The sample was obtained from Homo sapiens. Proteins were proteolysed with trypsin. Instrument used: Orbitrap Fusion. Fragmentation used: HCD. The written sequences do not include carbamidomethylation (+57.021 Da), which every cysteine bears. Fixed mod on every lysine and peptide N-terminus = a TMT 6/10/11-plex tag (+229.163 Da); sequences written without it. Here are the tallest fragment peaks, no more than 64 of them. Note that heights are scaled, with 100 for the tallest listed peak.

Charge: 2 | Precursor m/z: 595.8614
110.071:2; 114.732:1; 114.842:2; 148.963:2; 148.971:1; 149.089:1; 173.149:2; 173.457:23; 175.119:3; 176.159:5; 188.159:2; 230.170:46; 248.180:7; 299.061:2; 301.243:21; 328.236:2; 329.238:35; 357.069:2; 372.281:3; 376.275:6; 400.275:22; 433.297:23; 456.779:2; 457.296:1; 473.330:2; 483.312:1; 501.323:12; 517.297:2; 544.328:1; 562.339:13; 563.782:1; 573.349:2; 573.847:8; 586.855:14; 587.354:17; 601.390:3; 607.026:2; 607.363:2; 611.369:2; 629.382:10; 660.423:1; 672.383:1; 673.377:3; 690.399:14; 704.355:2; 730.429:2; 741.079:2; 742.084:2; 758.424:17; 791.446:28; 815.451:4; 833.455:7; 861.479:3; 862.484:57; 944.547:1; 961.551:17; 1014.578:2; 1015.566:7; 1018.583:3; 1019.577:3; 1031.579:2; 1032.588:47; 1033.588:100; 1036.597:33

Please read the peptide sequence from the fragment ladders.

The precursor appears at m/z 595.8614 with charge 2+; its neutral mass is 1189.708 Da.

y ladder as read from the C-terminus, with water plus a proton (19.018) as the base:
y1 376.275: +357.257 = K(+229.16)
y2 433.297: +57.022 = G
y3 562.339: +129.042 = E
y4 690.399: +128.060 = Q
y5 791.446: +101.047 = T
y6 862.484: +71.038 = A
The whole peptide (MH+) lies 328.23 above the last y ion, matching V with the terminal +229.16

The b series goes from the N-terminus, and its starting value is a proton (1.007):
b1 329.238: +328.231 = V with the terminal +229.16
b2 400.275: +71.037 = A
b3 501.323: +101.048 = T
b4 629.382: +128.059 = Q
b5 758.424: +129.042 = E
b6 815.451: +57.027 = G
Taking water and the last b ion from MH+ leaves 357.25 = K(+229.16)

The spectrum is assigned to VATQEGK, calculated mass 1189.707 Da.

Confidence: firm
Fragment annotation: 230.17 -> tag ion | 301.24 -> a1 | 329.24 -> b1 | 372.28 -> a2 | 376.28 -> y1 | 400.28 -> b2 | 433.30 -> y2 | 473.33 -> a3 | 483.31 -> b3-H2O | 501.32 -> b3 | 544.33 -> y3-H2O | 562.34 -> y3 | 586.86 -> precursor-H2O++ | 587.35 -> precursor-H2O++ isotope | 601.39 -> a4 | 611.37 -> b4-H2O | 629.38 -> b4 | 672.38 -> y4-H2O | 673.38 -> y4-NH3 | 690.40 -> y4 | 730.43 -> a5 | 758.42 -> b5 | 791.45 -> y5 | 815.45 -> b6 | 862.48 -> y6